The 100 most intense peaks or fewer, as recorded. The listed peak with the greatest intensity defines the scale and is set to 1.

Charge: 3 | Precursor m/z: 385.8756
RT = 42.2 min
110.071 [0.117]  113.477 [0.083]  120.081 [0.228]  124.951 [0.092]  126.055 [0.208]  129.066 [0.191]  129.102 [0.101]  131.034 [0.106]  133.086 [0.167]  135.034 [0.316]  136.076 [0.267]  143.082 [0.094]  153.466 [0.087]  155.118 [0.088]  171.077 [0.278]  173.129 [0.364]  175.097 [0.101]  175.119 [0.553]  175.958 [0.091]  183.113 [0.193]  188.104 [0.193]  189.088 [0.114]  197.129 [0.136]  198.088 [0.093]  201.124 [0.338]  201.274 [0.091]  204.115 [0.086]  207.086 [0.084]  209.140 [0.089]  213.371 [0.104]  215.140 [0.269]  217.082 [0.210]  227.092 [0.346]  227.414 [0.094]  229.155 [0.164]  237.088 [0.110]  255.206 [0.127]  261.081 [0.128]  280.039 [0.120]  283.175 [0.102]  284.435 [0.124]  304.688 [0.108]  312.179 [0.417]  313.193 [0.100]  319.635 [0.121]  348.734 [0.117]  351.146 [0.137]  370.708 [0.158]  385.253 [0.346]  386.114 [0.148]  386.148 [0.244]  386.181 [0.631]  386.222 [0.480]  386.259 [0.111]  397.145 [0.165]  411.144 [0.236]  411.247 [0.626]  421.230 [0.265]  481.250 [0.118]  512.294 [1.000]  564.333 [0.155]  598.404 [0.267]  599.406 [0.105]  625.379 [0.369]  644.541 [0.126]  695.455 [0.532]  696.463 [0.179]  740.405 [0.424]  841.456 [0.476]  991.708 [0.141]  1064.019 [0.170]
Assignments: 175.119 (y1 +R); 312.179 (y2 +H); 411.247 (y3 +V); 512.294 (y4 +T); 625.379 (y5 +L); 313.193 (y5++); 740.405 (y6 +D); 370.708 (y6++); 841.456 (y7 +T); 421.230 (y7++); 198.088 (b2-H2O); 188.104 (a2); 110.071 (imm. H)
Assignment: NTVTDLTVHR (prob. 99%)
Modifications: none | Molecular formula: C48H82N16O17 | Precursor mass error: +0.5 ppm | Explained intensity: 31% | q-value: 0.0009 | Source protein: Spindle and centriole-associated protein 1 (SPICE1, Q8N0Z3) | Residues: 34-43 | Precursor neutral mass: 1154.605 Da | Residues whose order the peaks leave open: N1-V3

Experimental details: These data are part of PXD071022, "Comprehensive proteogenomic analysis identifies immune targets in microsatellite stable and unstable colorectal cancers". Taxonomy: Homo sapiens. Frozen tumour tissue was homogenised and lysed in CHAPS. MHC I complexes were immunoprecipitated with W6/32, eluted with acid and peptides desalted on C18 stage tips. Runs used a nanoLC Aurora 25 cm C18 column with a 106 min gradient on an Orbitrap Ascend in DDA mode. Sample conditions: material: primary tumor tissue (colon); clinical group: colorectal adenocarcinoma; extract: HLA class I peptides (W6/32 immunoprecipitation). Protease treatment was omitted before the peptides were measured. Measured on Orbitrap Ascend.